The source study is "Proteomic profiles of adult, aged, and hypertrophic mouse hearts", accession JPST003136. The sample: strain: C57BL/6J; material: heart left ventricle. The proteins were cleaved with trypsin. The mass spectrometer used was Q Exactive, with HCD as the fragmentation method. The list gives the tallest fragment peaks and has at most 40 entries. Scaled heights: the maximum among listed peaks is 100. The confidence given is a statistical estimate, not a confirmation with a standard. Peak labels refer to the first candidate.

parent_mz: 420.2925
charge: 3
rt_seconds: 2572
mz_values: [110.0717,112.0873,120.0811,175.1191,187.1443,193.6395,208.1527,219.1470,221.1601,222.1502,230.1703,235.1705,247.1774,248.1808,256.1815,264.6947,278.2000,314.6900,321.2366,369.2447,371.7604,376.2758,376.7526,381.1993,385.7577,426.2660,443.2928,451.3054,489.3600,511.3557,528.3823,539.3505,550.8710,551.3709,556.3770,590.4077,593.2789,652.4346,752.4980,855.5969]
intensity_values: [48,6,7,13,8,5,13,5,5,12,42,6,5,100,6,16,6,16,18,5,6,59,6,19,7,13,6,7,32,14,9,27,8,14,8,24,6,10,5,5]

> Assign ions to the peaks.
376.2758 = y1 | 230.1703 = cleaved tag | 489.3600 = y2 | 539.3505 = b3-NH3 | 590.4077 = y3 | 426.2660 = b2-NH3 | 222.1502 = b2^2+ | 652.4346 = b4-NH3 | 528.3823 = a3 | 556.3770 = b3 | 385.7577 = b5^2+ | 235.1705 = y4^3+ | 443.2928 = b2 | 376.7526 = b5-H2O^2+ | 112.0873 = immonium R-NH3 | 193.6395 = b1^2+ | 752.4980 = b5-H2O

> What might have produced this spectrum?
[TMT6plex]-RGILTLK[TMT6plex]
Confidence in the match: 99%
Runners-up: none